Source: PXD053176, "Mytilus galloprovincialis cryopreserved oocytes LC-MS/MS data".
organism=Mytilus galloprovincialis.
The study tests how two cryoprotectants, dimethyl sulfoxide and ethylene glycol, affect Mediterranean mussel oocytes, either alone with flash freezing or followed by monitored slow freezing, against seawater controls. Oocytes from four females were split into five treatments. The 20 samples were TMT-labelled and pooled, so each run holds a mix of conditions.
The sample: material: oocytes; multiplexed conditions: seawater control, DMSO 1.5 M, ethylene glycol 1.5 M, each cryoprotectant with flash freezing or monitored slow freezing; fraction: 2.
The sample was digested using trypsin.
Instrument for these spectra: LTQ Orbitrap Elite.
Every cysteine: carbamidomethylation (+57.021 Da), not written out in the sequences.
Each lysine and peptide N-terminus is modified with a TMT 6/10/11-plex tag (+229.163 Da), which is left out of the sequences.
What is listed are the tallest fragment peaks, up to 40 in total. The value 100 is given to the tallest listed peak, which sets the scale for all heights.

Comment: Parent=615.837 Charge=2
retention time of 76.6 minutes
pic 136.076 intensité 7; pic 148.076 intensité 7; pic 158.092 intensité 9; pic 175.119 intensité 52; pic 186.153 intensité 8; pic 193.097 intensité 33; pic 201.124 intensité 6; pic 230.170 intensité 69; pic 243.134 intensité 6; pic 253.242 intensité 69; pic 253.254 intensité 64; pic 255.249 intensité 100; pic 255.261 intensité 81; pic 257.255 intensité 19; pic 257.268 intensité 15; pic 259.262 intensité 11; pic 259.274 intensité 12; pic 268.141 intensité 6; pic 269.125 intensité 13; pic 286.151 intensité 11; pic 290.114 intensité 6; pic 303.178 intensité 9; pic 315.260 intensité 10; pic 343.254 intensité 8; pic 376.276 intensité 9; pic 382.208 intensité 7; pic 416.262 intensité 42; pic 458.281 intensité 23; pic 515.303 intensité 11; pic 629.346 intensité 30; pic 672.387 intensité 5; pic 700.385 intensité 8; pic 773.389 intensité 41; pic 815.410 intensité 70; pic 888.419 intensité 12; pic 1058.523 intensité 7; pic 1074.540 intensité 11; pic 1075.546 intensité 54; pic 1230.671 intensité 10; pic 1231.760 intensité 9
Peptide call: LDGNADLQR - 99%
Modified residues: only the fixed ones; Formula: C48[13C]4H88N15[15N]O18; Share of listed intensity explained: 43%; Backbone bonds with an ion: 8 of 8; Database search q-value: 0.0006
Fragment assignments:
158.092 → y1-17
175.119 → y1
230.170 → tag ion
286.151 → y2-17
303.178 → y2
315.260 → a1
343.254 → b1
416.262 → y3
458.281 → b2
515.303 → b3
629.346 → b4
672.387 → a5
700.385 → b5
773.389 → y7
815.410 → b6
888.419 → y8
1230.671 → p